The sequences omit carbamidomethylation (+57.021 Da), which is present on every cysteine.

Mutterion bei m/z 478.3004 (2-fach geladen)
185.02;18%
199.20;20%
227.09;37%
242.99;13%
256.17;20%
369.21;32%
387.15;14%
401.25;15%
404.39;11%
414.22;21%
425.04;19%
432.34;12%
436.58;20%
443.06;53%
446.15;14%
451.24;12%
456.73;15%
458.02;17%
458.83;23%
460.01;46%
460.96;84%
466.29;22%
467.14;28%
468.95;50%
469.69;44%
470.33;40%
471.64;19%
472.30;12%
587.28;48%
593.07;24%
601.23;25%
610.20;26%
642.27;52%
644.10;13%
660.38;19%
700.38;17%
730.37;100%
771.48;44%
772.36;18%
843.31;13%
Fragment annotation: 185.02 = b2 | 256.17 = b3 | 369.21 = b4 or y3-H2O | 387.15 = y3 | 468.95 = precursor-H2O(2+) | 587.28 = y5 | 700.38 = y6 | 771.48 = y7 | 772.36 = y7 iso1
Suggested sequence: IAAIEAVLR
Confidence in the match: 99%
PTMs: none; Theoretical neutral mass: 954.5862 Da; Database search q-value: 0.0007; Measured neutral mass: 954.586 Da; Order taken from the database: I1-A2, E5-A6, V7-R9

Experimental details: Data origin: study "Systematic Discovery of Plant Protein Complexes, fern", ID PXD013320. The sample material stems from Ceratopteris richardii. Sample conditions: run type: fraction series; material: frond extract; extract: native extract, size exclusion chromatography. Enzyme used for proteolysis: trypsin. The mass spectrometer was Orbitrap Fusion. MS2 resolution: low (0.5 m/z tolerance).